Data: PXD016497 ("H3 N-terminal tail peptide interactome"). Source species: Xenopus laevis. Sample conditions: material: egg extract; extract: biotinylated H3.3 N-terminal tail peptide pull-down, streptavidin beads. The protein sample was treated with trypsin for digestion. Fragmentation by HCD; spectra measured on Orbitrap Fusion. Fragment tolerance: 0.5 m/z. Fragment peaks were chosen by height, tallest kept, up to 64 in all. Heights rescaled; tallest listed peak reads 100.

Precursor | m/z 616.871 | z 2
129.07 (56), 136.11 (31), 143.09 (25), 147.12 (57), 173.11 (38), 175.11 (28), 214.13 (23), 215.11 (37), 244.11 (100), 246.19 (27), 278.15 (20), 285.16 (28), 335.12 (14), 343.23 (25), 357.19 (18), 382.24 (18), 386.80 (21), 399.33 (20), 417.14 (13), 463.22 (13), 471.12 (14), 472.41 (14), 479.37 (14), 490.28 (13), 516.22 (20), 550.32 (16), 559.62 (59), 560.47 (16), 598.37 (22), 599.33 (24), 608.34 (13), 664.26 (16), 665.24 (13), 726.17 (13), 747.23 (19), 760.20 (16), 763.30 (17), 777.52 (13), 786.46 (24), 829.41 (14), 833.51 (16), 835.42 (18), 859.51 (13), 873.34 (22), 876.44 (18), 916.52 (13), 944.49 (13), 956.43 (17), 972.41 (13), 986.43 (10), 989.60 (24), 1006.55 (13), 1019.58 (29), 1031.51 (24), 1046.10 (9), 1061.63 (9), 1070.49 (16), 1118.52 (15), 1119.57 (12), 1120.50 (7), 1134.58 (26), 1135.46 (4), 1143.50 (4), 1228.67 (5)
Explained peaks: {"y1 +K": 147.12, "y2 +P": 244.11, "y3 +I": 357.19, "y7": 835.42, "y9 +AI": 1019.58, "b2 +VN": 214.13, "b3 +A": 285.16, "b6 +IEH": 664.26, "b7 +V": 763.30, "b7++": 382.24, "b8 +I": 876.44, "b9 +I": 989.60, "y1-H2O": 129.07, "b8-NH3": 859.51}
Putative IDs:
  VNAIEHVIIPK | 0.99
Molecular formula: C57H97N15O15
Theoretical neutral mass: 1231.7289 Da
Cleavages seen: 8 of 10
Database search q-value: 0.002
Residues whose order the peaks leave open: V1-N2, E5-H6